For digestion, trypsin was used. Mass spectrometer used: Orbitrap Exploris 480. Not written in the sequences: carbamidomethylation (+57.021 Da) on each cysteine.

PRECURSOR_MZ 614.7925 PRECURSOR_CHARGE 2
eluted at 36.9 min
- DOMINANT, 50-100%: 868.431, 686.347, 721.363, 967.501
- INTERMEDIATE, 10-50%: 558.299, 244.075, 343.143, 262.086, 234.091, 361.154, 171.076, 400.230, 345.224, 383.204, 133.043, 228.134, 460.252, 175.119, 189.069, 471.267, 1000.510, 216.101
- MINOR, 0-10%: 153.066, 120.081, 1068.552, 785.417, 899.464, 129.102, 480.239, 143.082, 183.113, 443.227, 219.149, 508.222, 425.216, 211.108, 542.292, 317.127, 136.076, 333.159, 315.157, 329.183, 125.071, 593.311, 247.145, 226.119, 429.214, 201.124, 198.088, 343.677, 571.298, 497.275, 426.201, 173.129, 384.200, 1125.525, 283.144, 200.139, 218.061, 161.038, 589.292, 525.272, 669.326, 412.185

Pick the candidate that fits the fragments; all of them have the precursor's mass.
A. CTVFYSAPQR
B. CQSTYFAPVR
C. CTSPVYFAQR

A, that is, CTVFYSAPQR. Count of matched b and y ions: 11 for A, 2 for B and 4 for C.

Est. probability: 99%
Interpreted peaks: [(175.119, "y1 +R"), (400.230, "y3 +PQ"), (471.267, "y4 +A"), (558.299, "y5 +S"), (721.363, "y6 +Y"), (868.431, "y7 +F"), (967.501, "y8 +V"), (1068.552, "y9 +T"), (262.086, "b2 +CT"), (361.154, "b3 +V"), (508.222, "b4 +F"), (383.204, "y3-NH3"), (426.201, "y7-NH3(2+)"), (244.075, "b2-H2O"), (343.143, "b3-H2O"), (133.043, "a1"), (234.091, "a2"), (333.159, "a3"), (173.129, "int TV-CO"), (183.113, "int TV-H2O"), (201.124, "int TV"), (219.149, "int VF-CO"), (226.119, "int PQ"), (247.145, "int VF"), (120.081, "Imm-F"), (136.076, "Imm-Y")]